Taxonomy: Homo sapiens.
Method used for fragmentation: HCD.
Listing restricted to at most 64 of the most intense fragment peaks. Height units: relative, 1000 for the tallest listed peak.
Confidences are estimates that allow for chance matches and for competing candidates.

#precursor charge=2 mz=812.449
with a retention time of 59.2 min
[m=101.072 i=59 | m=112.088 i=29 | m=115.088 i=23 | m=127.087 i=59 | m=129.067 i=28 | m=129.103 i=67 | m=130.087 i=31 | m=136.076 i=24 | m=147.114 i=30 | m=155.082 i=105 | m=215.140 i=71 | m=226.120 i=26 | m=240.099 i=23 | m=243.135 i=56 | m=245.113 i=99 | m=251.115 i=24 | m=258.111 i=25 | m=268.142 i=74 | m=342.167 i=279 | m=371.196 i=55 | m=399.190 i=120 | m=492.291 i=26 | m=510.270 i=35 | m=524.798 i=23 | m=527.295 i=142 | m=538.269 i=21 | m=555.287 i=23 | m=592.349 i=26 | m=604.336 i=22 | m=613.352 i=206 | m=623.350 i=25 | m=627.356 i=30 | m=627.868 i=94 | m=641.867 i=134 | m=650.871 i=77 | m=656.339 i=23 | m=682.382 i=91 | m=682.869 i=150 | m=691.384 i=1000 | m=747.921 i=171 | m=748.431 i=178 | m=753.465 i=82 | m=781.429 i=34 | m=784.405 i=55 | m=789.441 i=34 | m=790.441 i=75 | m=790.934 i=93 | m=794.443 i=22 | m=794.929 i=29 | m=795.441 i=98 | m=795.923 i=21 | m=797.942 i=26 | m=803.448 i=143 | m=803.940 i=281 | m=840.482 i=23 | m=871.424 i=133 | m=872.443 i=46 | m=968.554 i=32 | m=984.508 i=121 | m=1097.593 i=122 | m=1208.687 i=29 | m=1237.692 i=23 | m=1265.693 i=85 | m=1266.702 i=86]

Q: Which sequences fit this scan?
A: LEQRILSQTRGPPE
Estimated probability: 99%

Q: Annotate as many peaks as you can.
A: y2 (245.11), y3 (342.17), y4 (399.19), y5 (555.29), y6 (656.34), y7 (784.41), y8 (871.42), y9 (984.51), y10 (1097.59), y11^2 (627.36), y12^2 (691.38), b2 (243.14), b3 (371.20), b4 (527.30), b6 (753.47), b7 (840.48), b8 (968.55), b10^2 (613.35), b11^2 (641.87), y5-17 (538.27), y12-18^2 (682.38), y12-17^2 (682.87), b4-17 (510.27), b5-17 (623.35), b10-17 (1208.69), b11-17 (1265.69), a2 (215.14), p-18^2 (803.45), p-17^2 (803.94), int(GP-28) (127.09), int(GP) (155.08), int(EQ-18) (240.10), int(EQ) (258.11), imm. Q (101.07), imm. R-17 (112.09), b11-17 iso1 (1266.70)

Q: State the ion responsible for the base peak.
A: The peak at m/z 691.384 belongs to y12^2, i.e. the last 12 residues (QRILSQTRGPPE), charge 2+.